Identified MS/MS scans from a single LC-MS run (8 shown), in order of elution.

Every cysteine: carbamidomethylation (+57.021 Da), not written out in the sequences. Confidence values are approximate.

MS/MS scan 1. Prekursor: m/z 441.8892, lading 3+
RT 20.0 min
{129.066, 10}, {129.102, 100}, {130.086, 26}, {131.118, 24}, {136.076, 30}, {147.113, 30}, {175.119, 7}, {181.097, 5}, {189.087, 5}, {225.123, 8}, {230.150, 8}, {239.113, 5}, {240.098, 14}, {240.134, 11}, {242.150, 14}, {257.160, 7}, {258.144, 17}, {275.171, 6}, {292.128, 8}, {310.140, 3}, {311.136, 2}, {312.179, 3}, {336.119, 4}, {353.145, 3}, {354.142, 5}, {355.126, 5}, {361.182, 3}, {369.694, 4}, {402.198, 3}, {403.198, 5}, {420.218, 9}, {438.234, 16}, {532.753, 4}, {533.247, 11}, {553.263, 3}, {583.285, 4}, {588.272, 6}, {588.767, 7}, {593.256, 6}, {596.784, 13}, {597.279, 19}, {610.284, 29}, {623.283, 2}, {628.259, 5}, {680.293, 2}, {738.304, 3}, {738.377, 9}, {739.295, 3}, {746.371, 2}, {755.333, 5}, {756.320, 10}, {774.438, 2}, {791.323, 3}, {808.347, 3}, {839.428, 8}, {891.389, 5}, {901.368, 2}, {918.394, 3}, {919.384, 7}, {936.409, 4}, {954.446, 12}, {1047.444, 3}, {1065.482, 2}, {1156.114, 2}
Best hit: IQQDTKGDYQK - very strong, 99%
Chemical formula: C56H90N16O21; Monoisotopic mass: 1322.6466 Da; Intensity explained: 68%; Neutral mass: 1322.646 Da
What each peak is: [(129.102, "y1-18"), (147.113, "y1"), (136.076, "imm(Y)"), (610.284, "y5"), (130.086, "y1-17"), (597.279, "y10-17^2+"), (258.144, "y2-17"), (438.234, "y3"), (242.150, "b2"), (596.784, "y10-18^2+"), (954.446, "y8"), (533.247, "y9-17^2+"), (738.377, "y6"), (420.218, "y7^2+"), (292.128, "internal YQ"), (230.150, "internal TK"), (225.123, "b2-17"), (839.428, "y7"), (257.160, "y2-18"), (275.171, "y2"), (593.256, "y5-17"), (369.694, "y6^2+"), (336.119, "internal GDY"), (532.753, "y9-18^2+"), (553.263, "y4"), (402.198, "internal DTKG"), (361.182, "y6-17^2+"), (1065.482, "y9-17")]

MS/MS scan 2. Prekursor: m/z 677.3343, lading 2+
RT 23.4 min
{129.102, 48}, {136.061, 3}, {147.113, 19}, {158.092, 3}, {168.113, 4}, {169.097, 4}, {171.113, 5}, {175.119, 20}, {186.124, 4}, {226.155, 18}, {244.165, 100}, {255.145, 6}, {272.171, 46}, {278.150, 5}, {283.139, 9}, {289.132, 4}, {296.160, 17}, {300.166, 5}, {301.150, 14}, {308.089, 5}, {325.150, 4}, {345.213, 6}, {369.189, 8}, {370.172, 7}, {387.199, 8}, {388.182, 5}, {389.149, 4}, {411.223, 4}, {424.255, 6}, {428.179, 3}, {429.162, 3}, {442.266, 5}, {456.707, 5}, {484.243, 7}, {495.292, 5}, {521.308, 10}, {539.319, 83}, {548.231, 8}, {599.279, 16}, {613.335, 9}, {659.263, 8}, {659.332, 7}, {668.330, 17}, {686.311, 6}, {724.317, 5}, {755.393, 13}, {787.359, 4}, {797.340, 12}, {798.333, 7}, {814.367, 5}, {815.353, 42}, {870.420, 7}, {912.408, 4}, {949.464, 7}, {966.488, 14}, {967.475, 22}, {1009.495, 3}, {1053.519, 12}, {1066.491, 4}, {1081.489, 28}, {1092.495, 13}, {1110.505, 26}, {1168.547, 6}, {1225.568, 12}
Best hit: KGNSPN(deam)SEPPTPK - strong, 95%
Chemical formula: C57H92N16O22; Monoisotopic mass: 1352.6572 Da; Intensity explained: 76%; Protein: Protein PRRC2A (PRRC2A, P48634); Location: 377-389; Taxon: Homo sapiens; Neutral mass: 1352.654 Da
What each peak is: [(244.165, "y2"), (539.319, "y5"), (129.102, "y1-18"), (272.171, "a3"), (815.353, "b8"), (1110.505, "b11"), (967.475, "y9"), (147.113, "y1"), (226.155, "y2-18"), (296.160, "internal PPT"), (668.330, "p-18^2+"), (599.279, "b6"), (755.393, "y7"), (1092.495, "b11-18"), (797.340, "b8-18"), (1225.568, "y12"), (521.308, "y5-18"), (283.139, "b3-17"), (369.189, "b4-18"), (387.199, "b4"), (870.420, "y8"), (949.464, "y9-18"), (370.172, "b4-17"), (798.333, "b8-17"), (345.213, "y3"), (1168.547, "y11"), (424.255, "y4-18"), (686.311, "b7"), (456.707, "b9^2+"), (300.166, "b3"), (278.150, "internal PPT-18"), (442.266, "y4"), (787.359, "a8"), (912.408, "b9"), (169.097, "b2-17"), (186.124, "b2"), (168.113, "b2-18"), (429.162, "internal PN(deam)SE")]

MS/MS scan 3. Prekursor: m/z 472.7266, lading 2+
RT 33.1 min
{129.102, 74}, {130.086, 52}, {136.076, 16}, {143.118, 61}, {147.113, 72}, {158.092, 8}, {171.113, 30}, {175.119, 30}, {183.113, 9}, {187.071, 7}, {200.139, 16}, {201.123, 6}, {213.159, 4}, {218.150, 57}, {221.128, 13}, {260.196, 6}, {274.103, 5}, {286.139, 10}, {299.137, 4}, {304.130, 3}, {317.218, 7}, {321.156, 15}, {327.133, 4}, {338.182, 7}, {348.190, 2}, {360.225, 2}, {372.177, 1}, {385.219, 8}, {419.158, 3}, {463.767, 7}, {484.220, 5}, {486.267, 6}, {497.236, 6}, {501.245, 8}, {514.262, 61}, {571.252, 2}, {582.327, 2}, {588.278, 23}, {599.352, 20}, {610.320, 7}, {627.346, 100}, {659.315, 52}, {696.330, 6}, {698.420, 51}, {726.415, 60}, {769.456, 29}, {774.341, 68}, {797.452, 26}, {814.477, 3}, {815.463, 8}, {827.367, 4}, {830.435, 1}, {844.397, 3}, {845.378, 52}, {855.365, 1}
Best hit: VAN(deam)ASYYR - very strong, 99%
Chemical formula: C42H61N11O14; Monoisotopic mass: 943.4399 Da; Intensity explained: 35%; Neutral mass: 943.439 Da
What each peak is: [(774.341, "y6"), (143.118, "a2"), (845.378, "y7"), (659.315, "y5"), (175.119, "y1"), (171.113, "b2"), (588.278, "y4"), (136.076, "imm(Y)"), (321.156, "y2-17"), (286.139, "b3"), (501.245, "y3"), (158.092, "y1-17"), (338.182, "y2"), (274.103, "internal N(deam)AS"), (484.220, "y3-17"), (827.367, "y7-18"), (571.252, "y4-17")]

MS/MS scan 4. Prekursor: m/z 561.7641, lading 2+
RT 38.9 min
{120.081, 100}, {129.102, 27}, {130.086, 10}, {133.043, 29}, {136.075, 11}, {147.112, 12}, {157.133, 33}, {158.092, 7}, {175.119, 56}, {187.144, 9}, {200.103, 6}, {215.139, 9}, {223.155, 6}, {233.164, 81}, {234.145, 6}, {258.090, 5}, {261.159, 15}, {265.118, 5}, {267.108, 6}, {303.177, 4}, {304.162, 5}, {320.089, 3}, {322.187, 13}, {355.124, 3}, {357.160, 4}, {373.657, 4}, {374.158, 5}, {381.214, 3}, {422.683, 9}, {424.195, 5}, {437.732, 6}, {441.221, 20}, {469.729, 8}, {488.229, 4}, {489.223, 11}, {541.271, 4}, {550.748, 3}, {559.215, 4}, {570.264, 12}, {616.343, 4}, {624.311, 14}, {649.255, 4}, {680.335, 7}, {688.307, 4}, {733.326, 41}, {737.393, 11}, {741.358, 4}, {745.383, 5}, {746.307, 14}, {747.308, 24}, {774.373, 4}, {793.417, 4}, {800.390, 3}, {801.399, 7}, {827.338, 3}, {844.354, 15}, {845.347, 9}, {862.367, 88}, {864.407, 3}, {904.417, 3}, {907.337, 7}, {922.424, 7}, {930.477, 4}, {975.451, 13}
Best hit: FIEYEHER - very strong, 99%
Chemical formula: C51H71N13O16; Monoisotopic mass: 1121.5142 Da; Intensity explained: 58%; Neutral mass: 1121.514 Da
What each peak is: [(120.081, "imm(F)"), (862.367, "y6"), (233.164, "a2"), (175.119, "y1"), (733.326, "y5"), (441.221, "y3"), (844.354, "y6-18"), (261.159, "b2"), (975.451, "y7"), (570.264, "y4"), (136.075, "imm(Y)"), (422.683, "y6-18^2+"), (845.347, "y6-17"), (158.092, "y1-17"), (267.108, "internal EH"), (304.162, "y2"), (424.195, "y3-17"), (488.229, "y7^2+"), (559.215, "internal EYEH")]

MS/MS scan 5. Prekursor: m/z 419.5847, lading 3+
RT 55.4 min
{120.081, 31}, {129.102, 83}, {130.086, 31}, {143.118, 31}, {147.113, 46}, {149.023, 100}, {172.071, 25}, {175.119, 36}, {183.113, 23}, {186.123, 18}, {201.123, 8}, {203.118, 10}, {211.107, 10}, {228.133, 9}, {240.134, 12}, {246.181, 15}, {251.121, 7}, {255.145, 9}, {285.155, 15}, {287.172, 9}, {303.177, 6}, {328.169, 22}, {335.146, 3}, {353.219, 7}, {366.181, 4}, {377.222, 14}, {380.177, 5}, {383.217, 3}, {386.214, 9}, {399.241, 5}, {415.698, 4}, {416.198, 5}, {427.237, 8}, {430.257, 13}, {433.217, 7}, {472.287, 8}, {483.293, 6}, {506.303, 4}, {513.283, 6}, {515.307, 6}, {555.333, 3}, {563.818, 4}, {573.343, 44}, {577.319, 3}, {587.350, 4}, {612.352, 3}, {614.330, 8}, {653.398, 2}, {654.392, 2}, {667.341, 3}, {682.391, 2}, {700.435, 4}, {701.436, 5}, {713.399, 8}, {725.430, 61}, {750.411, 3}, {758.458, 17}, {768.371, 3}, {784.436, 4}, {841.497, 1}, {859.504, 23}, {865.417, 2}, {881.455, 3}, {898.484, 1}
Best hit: LNGLTGKPVMVK - very strong, 99%
Chemical formula: C56H101N15O15S; Monoisotopic mass: 1255.7322 Da; Intensity explained: 43%; Neutral mass: 1255.732 Da
What each peak is: [(129.102, "y1-18"), (147.113, "y1"), (573.343, "y5"), (130.086, "y1-17"), (859.504, "y8"), (328.169, "internal PVM"), (758.458, "y7"), (246.181, "y2"), (285.155, "b3"), (377.222, "y3"), (430.257, "y8^2+"), (211.107, "b2-17"), (228.133, "b2"), (287.172, "y5^2+"), (427.237, "internal PVMV"), (515.307, "y10^2+"), (701.436, "y6"), (563.818, "y11-17^2+"), (506.303, "y10-18^2+"), (841.497, "y8-18")]

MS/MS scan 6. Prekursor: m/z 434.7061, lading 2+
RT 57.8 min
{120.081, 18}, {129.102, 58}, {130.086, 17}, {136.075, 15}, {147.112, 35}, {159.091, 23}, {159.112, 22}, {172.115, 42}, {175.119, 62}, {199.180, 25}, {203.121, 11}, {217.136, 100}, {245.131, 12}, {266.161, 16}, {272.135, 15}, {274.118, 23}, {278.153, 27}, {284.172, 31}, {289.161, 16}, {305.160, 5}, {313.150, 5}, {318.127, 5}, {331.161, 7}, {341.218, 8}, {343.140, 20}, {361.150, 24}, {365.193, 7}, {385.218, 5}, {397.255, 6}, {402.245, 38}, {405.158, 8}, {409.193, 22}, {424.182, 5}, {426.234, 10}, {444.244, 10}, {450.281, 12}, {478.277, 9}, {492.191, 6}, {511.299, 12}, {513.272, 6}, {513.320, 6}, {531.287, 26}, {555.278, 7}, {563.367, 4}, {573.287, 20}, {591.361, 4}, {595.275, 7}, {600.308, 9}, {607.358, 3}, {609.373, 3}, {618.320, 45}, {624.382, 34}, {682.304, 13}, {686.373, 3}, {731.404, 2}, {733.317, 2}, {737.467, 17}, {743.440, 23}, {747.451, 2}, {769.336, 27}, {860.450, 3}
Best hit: VSSWMMK - very strong, 99%
Chemical formula: C38H61N9O10S2; Monoisotopic mass: 867.3983 Da; Intensity explained: 24%; Neutral mass: 867.398 Da
What each peak is: [(129.102, "y1-18"), (147.112, "y1"), (278.153, "y2"), (769.336, "y6"), (159.091, "imm(W)"), (159.112, "a2"), (409.193, "y3"), (130.086, "y1-17"), (682.304, "y5"), (595.275, "y4")]

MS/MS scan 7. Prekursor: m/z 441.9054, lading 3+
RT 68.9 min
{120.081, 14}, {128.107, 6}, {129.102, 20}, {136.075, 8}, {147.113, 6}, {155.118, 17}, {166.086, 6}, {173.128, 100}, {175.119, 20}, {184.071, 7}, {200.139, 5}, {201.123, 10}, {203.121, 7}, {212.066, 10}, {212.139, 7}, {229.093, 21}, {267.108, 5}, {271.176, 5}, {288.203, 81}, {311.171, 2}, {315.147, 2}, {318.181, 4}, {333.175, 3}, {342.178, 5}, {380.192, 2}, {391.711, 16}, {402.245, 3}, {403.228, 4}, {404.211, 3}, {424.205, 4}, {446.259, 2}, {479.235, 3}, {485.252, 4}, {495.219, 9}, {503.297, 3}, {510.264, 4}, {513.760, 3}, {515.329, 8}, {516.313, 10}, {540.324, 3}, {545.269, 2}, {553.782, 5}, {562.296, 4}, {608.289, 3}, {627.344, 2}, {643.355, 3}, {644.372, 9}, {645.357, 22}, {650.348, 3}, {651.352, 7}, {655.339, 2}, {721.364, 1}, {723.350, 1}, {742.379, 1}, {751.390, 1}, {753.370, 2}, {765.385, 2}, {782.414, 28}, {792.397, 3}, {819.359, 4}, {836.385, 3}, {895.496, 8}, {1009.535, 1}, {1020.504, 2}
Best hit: SLNNLHELDLR - very strong, 99%
Chemical formula: C56H94N18O19; Monoisotopic mass: 1322.6943 Da; Intensity explained: 64%; Protein: Volume-regulated anion channel subunit LRRC8B (LRRC8B, Q6P9F7); Location: 606-616; Taxon: Homo sapiens; Neutral mass: 1322.694 Da
What each peak is: [(173.128, "a2"), (288.203, "y2"), (782.414, "y6"), (645.357, "y5"), (229.093, "internal NN"), (175.119, "y1"), (391.711, "y6^2+"), (201.123, "b2"), (516.313, "y4"), (495.219, "internal HELD"), (895.496, "y7"), (267.108, "internal HE"), (271.176, "y2-17"), (342.178, "internal LNN"), (553.782, "y9-17^2+"), (403.228, "y3"), (562.296, "y9^2+"), (479.235, "internal NNLH"), (380.192, "internal LHE"), (765.385, "y6-17"), (627.344, "y5-18"), (1009.535, "y8")]

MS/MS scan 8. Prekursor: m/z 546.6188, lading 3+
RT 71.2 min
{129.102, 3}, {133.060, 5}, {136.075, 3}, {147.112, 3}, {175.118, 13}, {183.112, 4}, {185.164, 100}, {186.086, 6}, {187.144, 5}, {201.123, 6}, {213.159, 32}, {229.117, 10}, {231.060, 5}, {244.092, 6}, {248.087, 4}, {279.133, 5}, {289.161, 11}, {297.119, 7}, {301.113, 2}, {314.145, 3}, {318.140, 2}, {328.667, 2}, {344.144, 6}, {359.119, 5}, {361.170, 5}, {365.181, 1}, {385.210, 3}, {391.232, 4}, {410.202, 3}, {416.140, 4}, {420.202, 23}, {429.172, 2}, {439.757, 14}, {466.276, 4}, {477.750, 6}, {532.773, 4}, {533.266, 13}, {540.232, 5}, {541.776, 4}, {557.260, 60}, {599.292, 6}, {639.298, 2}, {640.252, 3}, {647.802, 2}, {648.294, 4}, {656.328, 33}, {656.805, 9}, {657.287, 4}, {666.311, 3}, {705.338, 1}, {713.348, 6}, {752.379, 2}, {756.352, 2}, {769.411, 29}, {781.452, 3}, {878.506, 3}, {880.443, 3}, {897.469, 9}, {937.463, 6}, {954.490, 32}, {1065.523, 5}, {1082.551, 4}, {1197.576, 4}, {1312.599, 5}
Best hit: LVLDDQGQLVHMNR - very strong, 99%
Chemical formula: C69H116N22O22S; Monoisotopic mass: 1636.8355 Da; Intensity explained: 85%; Neutral mass: 1636.835 Da
What each peak is: [(185.164, "a2"), (557.260, "y4"), (656.328, "y5"), (954.490, "y8"), (213.159, "b2"), (769.411, "y6"), (420.202, "y3"), (175.118, "y1"), (533.266, "y9-17^2+"), (289.161, "y2"), (229.117, "internal LD"), (897.469, "y7"), (656.805, "y11^2+"), (599.292, "y10^2+"), (344.144, "internal LDD"), (201.123, "internal LD-28"), (244.092, "internal DQ"), (186.086, "internal QG"), (477.750, "y8^2+"), (713.348, "y12^2+"), (937.463, "y8-17"), (540.232, "y4-17"), (231.060, "internal DD"), (1065.523, "y9-17"), (279.133, "y4^2+"), (359.119, "internal DDQ"), (1312.599, "y11"), (416.140, "internal DDQG"), (1082.551, "y9"), (1197.576, "y10"), (541.776, "y9^2+"), (648.294, "y11-17^2+"), (314.145, "internal QGQ"), (385.210, "y6^2+"), (880.443, "y7-17"), (301.113, "internal DQG"), (429.172, "internal DQGQ"), (752.379, "y6-17"), (647.802, "y11-18^2+"), (639.298, "y5-17"), (328.667, "y5^2+")]

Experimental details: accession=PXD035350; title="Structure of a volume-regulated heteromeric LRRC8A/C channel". Species listed for the study: Homo sapiens and Mus musculus. Affinity-purified LRRC8A/C volume-regulated anion channel complexes from HEK293 cells (endogenous or overexpressed) were analysed by targeted mass spectrometry. Heavy-labelled reference peptides were used to determine the absolute ratio of LRRC8A to LRRC8C subunits. Peptides were generated by digestion with trypsin. Which instrument? Orbitrap Exploris 480.